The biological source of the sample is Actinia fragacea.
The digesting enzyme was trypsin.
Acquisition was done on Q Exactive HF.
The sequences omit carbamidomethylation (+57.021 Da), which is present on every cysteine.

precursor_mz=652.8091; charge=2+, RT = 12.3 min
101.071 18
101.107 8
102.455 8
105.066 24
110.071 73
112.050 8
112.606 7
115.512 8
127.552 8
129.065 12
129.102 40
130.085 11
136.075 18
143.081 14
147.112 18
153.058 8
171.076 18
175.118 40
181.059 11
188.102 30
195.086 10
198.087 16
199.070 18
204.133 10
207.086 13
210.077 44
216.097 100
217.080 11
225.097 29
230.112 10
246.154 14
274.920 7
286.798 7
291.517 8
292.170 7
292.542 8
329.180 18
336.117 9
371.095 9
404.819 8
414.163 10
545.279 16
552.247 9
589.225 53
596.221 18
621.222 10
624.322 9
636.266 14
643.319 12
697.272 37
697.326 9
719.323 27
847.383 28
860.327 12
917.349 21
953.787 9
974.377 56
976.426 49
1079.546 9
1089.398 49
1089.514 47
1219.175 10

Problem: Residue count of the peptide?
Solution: Length: 11 residues.

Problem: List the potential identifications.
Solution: SQLEQSQEEAR (almost certain)

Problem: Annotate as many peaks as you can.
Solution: b2 (216.097), y8 (976.426), y9 (1089.514), y1 (175.118), a2 (188.102), y7 (847.383), y6 (719.323), immonium Q (101.071), b3 (329.180), b2-NH3 (199.070), b2-H2O (198.087), y2 (246.154)

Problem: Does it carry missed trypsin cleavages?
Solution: Count: 0.

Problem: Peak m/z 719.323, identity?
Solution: The peak at m/z 719.323 is the ion y6, which here means the last 6 residues (SQEEAR), charge 1+.

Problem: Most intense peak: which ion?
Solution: The annotation at m/z 216.097 is b2, which stands for the first 2 residues (SQ), charge 1+.